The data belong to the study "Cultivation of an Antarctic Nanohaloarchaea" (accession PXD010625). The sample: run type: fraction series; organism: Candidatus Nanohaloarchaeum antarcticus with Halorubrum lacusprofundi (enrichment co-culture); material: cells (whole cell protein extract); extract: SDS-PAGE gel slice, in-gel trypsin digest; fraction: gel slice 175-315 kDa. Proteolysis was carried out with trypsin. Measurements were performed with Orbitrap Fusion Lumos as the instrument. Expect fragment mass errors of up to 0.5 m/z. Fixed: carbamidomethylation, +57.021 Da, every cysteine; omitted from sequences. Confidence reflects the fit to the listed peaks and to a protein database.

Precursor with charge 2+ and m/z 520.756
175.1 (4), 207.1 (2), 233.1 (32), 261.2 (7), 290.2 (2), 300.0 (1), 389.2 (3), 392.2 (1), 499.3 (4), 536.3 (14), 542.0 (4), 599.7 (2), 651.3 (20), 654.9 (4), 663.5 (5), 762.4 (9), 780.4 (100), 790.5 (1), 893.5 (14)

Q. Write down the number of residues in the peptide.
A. 8 residues.

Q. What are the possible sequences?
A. FIEDFVDR (prob. 99%)

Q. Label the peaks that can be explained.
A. 780.4: y6, 233.1: a2, 651.3: y5, 536.3: y4, 893.5: y7, 762.4: y6-18, 261.2: b2, 175.1: y1, 389.2: y3, 290.2: y2

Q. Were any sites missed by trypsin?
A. Missed cleavages: none.

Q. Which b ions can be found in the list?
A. b2.

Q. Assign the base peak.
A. It is y6 at m/z 780.4: the last 6 residues (EDFVDR), charge 1+.